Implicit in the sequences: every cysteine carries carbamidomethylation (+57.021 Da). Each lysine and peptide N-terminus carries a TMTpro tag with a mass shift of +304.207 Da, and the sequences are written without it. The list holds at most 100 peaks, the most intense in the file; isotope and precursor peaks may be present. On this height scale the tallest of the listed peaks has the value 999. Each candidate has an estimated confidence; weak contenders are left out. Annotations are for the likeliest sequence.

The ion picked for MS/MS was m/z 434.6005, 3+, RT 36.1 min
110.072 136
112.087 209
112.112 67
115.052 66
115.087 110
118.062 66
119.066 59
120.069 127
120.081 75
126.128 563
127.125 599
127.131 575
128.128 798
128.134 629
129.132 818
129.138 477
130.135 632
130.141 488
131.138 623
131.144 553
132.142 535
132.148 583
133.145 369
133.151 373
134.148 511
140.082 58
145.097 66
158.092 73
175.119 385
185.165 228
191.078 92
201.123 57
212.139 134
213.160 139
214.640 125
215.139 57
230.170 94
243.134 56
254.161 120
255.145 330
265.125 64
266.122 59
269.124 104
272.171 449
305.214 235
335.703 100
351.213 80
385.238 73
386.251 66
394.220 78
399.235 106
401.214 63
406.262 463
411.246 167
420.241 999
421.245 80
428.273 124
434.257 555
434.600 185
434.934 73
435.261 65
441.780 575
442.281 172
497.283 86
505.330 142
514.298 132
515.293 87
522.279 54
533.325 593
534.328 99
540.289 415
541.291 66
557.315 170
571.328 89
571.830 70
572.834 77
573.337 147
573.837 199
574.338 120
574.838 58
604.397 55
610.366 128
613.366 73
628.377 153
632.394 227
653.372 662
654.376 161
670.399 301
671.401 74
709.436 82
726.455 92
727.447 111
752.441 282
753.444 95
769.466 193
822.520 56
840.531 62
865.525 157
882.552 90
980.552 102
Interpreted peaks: 175.119 y1 +R; 272.171 y2 +P; 428.273 y3 +R; 214.640 y3++; 557.315 y4 +E; 670.399 y5 +I; 335.703 y5++; 769.466 y6 +V; 385.238 y6++; 882.552 y7 +L; 441.780 y7++; 420.241 b1 +D; 533.325 b2 +L; 632.394 b3 +V; 158.092 y1-NH3; 254.161 y2-H2O; 255.145 y2-NH3; 411.246 y3-NH3; 540.289 y4-NH3; 653.372 y5-NH3; 752.441 y6-NH3; 865.525 y7-NH3; 505.330 a2; 604.397 a3; 434.600 prec+++; 185.165 internal LV-CO; 213.160 internal LV; 215.139 internal IE-CO; 243.134 internal IE; 399.235 internal IER; 112.087 immonium R-NH3; 305.214 cleaved tag; 126.128 tag reporter; 127.125 tag reporter; 127.131 tag reporter; 128.128 tag reporter; 128.134 tag reporter; 129.132 tag reporter; 129.138 tag reporter; 130.135 tag reporter; 130.141 tag reporter; 131.138 tag reporter; 131.144 tag reporter; 132.142 tag reporter; 132.148 tag reporter; 133.145 tag reporter; 133.151 tag reporter; 134.148 tag reporter; 421.245 b1 isotope; 434.934 prec+++ isotope; 442.281 y7++ isotope; 534.328 b2 isotope; 541.291 y4-NH3 isotope; 654.376 y5-NH3 isotope; 671.401 y5 isotope; 753.444 y6-NH3 isotope
Best candidate: DLVIERPR (secure)
Mods: only the fixed ones; Monoisotopic mass: 1300.7788 Da; Explained intensity: 79%; Backbone bonds with an ion: 7 of 7; Species: Homo sapiens; Observed mass: 1300.780 Da; Residues whose order the peaks leave open: none

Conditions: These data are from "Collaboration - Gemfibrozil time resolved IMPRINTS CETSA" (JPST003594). The material is from Homo sapiens. Sample details: strain: PC3; fraction: 7. Protease for the digest: trypsin. Instrument: Q Exactive (fragmentation by HCD).